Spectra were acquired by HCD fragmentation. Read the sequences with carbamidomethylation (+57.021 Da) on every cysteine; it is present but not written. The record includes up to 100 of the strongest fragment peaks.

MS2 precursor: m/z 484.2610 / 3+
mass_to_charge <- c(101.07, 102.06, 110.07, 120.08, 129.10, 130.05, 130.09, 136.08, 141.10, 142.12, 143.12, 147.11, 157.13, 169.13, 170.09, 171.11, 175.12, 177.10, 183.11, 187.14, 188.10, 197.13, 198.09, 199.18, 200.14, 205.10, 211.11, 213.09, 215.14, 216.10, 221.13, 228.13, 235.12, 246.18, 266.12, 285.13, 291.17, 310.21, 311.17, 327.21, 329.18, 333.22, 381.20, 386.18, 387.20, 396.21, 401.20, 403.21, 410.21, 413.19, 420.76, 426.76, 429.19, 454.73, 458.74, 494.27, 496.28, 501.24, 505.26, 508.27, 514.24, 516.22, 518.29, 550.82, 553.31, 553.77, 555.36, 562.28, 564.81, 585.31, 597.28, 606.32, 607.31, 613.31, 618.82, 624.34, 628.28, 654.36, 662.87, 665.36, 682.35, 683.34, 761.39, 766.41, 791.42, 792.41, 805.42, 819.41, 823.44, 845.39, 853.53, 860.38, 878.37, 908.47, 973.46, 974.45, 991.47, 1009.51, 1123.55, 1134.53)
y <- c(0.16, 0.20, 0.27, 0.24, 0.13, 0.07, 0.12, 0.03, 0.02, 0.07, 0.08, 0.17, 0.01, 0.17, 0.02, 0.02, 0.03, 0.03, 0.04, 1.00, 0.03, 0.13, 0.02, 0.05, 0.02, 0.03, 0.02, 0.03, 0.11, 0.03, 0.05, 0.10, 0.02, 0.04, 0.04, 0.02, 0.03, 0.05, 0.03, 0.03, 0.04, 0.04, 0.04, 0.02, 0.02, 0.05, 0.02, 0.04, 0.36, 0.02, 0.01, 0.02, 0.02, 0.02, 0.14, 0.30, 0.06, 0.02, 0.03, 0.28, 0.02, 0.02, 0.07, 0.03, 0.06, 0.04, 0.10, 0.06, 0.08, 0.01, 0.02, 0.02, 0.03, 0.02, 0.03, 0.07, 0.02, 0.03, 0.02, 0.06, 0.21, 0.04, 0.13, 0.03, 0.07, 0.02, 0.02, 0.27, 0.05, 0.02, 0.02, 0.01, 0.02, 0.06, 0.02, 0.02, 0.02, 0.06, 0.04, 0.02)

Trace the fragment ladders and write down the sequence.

The precursor sits at m/z 484.2610 with charge 3+, so the neutral mass is 1449.761 Da.

Start at 19.018 (water plus a proton) and follow the y series from the C-terminus:
y1 147.11: +128.09 = K
y2 246.18: +99.07 = V
y3 333.22: +87.04 = S
y4 496.28: +163.06 = Y
y5 624.34: +128.06 = Q
y6 761.39: +137.05 = H
y7 908.47: +147.08 = F
y8 1009.51: +101.04 = T
y9 1123.55: +114.04 = N
Gap from the last y ion to MH+: 327.22 = an open gap

These steps get as far as (327.22 Da)NTFHQYSVK, leaving the gaps open.

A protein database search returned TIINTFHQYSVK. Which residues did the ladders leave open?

The gap of 327.22 is TII, calculated 327.216.
The peptide's calculated mass is 1449.762 Da.

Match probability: 99%
Fragment assignments: imm Q (101.07), imm H (110.07), imm F (120.08), y1-18 (129.10), y1-17 (130.09), imm Y (136.08), y1 (147.11), a2 (187.14), int. NT-28 (188.10), b2-18 (197.13), int. NT-18 (198.09), int. IN-28 (200.14), b2 (215.14), int. NT (216.10), int. IN (228.13), y2 (246.18), int. HQ (266.12), b3-18 (310.21), int. INT-18 (311.17), int. INT (329.18), y3 (333.22), y6(2+) (381.20), int. TFH (386.18), int. FHQ (413.19), int. HQY (429.19), y7(2+) (454.73), y4 (496.28), y8(2+) (505.26), int. TFHQ (514.24), int. HQYS (516.22), y9-17(2+) (553.77), y9(2+) (562.28), y5-18 (606.32), y5-17 (607.31), y10(2+) (618.82), y5 (624.34), y6 (761.39), y7 (908.47), y8 (1009.51), y9 (1123.55)